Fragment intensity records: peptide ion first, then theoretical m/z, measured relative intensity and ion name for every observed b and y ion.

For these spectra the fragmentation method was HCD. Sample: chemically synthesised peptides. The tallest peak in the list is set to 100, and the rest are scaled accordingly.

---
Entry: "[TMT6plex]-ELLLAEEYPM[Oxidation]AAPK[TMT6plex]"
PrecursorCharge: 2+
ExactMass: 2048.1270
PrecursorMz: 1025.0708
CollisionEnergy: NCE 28
peaks:
  473.328: 100  # y2
  698.465: 33  # b4
  585.381: 31  # b3
  859.491: 26  # y6
  1027.587: 25  # b7
  1190.651: 25  # b8
  769.502: 21  # b5
  472.297: 16  # b2
  898.545: 16  # b6
  359.213: 15  # b1
  544.366: 14  # y3
  1577.845: 10  # y12
  615.403: 8  # y4
  1022.554: 8  # y7
  1351.677: 6  # y10
  376.276: 4  # y1
  1151.597: 4  # y8
  1280.639: 4  # y9
  1287.703: 4  # b9
  1576.813: 2  # b12
  762.438: 1  # y5

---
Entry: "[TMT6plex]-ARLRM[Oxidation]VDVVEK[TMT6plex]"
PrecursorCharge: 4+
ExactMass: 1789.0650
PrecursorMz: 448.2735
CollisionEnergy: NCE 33
peaks:
  363.213: 100  # b7+++
  505.318: 73  # y2
  376.276: 35  # y1
  544.316: 24  # b7++
  703.455: 19  # y4
  604.387: 15  # y3
  396.236: 10  # b8+++
  429.259: 10  # b9+++
  593.850: 9  # b8++
  472.273: 4  # b10+++
  229.158: 2  # b2++
  302.697: 2  # y3++
  643.384: 2  # b9++
  242.836: 1  # b4+++

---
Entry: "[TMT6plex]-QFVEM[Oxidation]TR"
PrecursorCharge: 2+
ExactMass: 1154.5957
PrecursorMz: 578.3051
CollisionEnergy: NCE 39
peaks:
  733.408: 100  # b4
  175.119: 86  # y1
  505.297: 76  # b2
  604.366: 76  # b3
  358.229: 73  # b1
  276.167: 26  # y2
  798.381: 13  # y6
  423.202: 7  # y3
  880.444: 7  # b5
  981.491: 5  # b6

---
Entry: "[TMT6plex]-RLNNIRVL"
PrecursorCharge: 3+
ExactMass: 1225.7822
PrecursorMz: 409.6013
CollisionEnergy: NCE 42
peaks:
  364.224: 100  # b4++
  387.271: 47  # y3
  364.724: 37  # y6++
  420.766: 34  # b5++
  728.441: 24  # y6
  500.355: 22  # y4
  132.102: 21  # y1
  193.639: 21  # b1++
  307.203: 19  # b3++
  727.441: 17  # b4
  841.525: 17  # y7
  421.266: 16  # y7++
  614.398: 16  # y5
  231.170: 10  # y2
  613.398: 8  # b3
  307.703: 6  # y5++

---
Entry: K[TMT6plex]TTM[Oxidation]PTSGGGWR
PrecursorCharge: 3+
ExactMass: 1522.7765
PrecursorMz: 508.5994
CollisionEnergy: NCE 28
peaks:
  817.395: 100  # y8
  409.201: 56  # y8++
  619.295: 38  # y6
  707.396: 37  # b4
  560.361: 26  # b3
  532.263: 20  # y5
  459.313: 15  # b2
  482.719: 14  # y9++
  720.342: 12  # y7
  453.252: 6  # b6++
  475.241: 6  # y4
  175.119: 4  # y1
  354.202: 3  # b4++
  496.768: 2  # b7++
  964.431: 1  # y9

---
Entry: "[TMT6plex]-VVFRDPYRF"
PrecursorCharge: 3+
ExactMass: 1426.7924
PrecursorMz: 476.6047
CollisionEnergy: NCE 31
peaks:
  423.755: 100  # b5++
  582.303: 59  # y4
  428.307: 23  # b2
  553.813: 12  # b7++
  366.242: 11  # b4++
  329.239: 9  # b1
  472.282: 7  # b6++
  575.375: 7  # b3
  291.655: 5  # y4++
  697.330: 5  # y5
  166.086: 4  # y1
  485.251: 4  # y3
  550.288: 4  # y8++
  322.187: 2  # y2

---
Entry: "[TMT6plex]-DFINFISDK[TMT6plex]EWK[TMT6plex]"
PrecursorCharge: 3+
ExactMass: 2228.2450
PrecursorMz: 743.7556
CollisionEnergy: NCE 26
peaks:
  524.831: 100  # y4++
  1181.604: 29  # b8
  834.456: 22  # b10++
  943.035: 16  # y11++
  625.861: 14  # y6++
  562.355: 13  # y2
  812.959: 11  # y9++
  769.935: 10  # b9++
  345.197: 9  # b1
  691.398: 8  # y3
  927.496: 8  # b11++
  376.276: 7  # y1
  869.501: 7  # y10++
  605.350: 6  # b3
  755.937: 6  # y8++
  492.266: 5  # b2
  682.403: 5  # y7++
  719.393: 5  # b4
  979.545: 5  # b6
  866.461: 4  # b5
  582.345: 3  # y5++
  1250.714: 3  # y6

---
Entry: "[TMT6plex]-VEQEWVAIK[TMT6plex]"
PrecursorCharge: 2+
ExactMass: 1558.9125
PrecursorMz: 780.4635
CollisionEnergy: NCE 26
peaks:
  376.276: 100  # y1
  560.397: 86  # y3
  715.382: 77  # b4
  1000.530: 73  # b6
  1071.567: 67  # b7
  458.281: 60  # b2
  329.239: 59  # b1
  845.545: 56  # y5
  1184.651: 55  # b8
  901.462: 52  # b5
  1231.688: 52  # y8
  489.360: 45  # y2
  659.465: 44  # y4
  1102.646: 36  # y7
  586.340: 29  # b3
  974.587: 25  # y6
  330.236: 3  # y4++

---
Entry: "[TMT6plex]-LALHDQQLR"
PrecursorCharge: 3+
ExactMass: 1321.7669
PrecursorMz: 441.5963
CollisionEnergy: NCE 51
peaks:
  343.254: 100  # b1
  414.291: 83  # b2
  175.119: 27  # y1
  527.375: 17  # b3
  544.320: 9  # y4
  288.203: 5  # y2
  659.347: 5  # y5
  390.234: 2  # b5++
  416.262: 2  # y3

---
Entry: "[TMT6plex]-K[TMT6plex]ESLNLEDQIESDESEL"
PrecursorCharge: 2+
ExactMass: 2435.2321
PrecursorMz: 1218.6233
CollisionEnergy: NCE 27
peaks:
  879.488: 100  # b11++
  980.517: 88  # b13++
  1045.039: 73  # b14++
  758.425: 65  # b9++
  1153.076: 60  # b16++
  694.395: 59  # b8++
  814.967: 56  # b10++
  1088.555: 35  # b15++
  1387.783: 31  # b8
  923.004: 29  # b12++
  1272.756: 24  # b7
  1049.463: 18  # y9
  587.428: 16  # b1
  808.321: 16  # y7
  1143.714: 16  # b6
  716.471: 15  # b2
  916.587: 15  # b4
  1030.630: 14  # b5
  1515.842: 11  # b9
  1628.926: 11  # b10
  679.278: 9  # y6
  921.405: 9  # y8
  803.503: 5  # b3

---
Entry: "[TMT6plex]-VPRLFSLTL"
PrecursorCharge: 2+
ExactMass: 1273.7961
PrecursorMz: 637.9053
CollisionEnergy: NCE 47
peaks:
  329.239: 100  # b1
  233.150: 23  # y2
  132.102: 15  # y1
  946.572: 15  # y8
  465.292: 12  # b6++
  421.776: 5  # b5++
  572.358: 5  # b8++
  929.577: 5  # b6
  348.242: 3  # b4++
  425.263: 3  # y7++
  521.834: 3  # b7++
  582.393: 3  # b3
  842.545: 2  # b5
  695.477: 1  # b4

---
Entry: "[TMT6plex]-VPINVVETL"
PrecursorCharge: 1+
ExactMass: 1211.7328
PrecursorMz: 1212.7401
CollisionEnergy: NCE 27
peaks:
  329.239: 100  # b1
  884.509: 82  # y8
  752.487: 77  # b5
  851.555: 74  # b6
  980.598: 69  # b7
  1081.646: 44  # b8
  653.418: 36  # b4
  539.375: 31  # b3
  426.291: 5  # b2
  674.372: 2  # y6
  362.192: 1  # y3

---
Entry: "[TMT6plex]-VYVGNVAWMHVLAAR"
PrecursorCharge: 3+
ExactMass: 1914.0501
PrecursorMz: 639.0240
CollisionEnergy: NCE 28
peaks:
  666.405: 100  # y6
  762.435: 70  # b5
  932.540: 66  # b7
  797.445: 52  # y7
  333.706: 48  # y6++
  529.346: 47  # y5
  430.277: 45  # y4
  693.863: 42  # b10++
  983.524: 41  # y8
  492.266: 38  # y8++
  399.226: 27  # y7++
  527.784: 26  # y9++
  743.397: 22  # b11++
  175.119: 21  # y1
  861.503: 19  # b6
  1054.562: 18  # y9
  317.193: 14  # y3
  799.939: 12  # b12++
  591.370: 11  # b3
  648.392: 11  # b4
  1118.620: 11  # b8
  1249.660: 10  # b9
  577.319: 7  # y10++
  835.458: 6  # b13++
  329.239: 5  # b1
  870.977: 5  # b14++
  246.156: 3  # y2
  662.851: 3  # y12++

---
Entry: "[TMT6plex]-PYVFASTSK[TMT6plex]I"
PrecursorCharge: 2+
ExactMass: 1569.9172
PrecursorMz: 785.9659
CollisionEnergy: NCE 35
peaks:
  490.286: 100  # b2
  589.355: 94  # b3
  982.577: 72  # y7
  736.423: 58  # b4
  764.472: 57  # y5
  835.509: 54  # y6
  807.460: 39  # b5
  576.392: 29  # y3
  720.419: 29  # b9++
  1081.646: 27  # y8
  677.440: 26  # y4
  489.360: 22  # y2
  894.492: 18  # b6
  1244.709: 11  # y9
  995.540: 7  # b7
  327.223: 4  # b1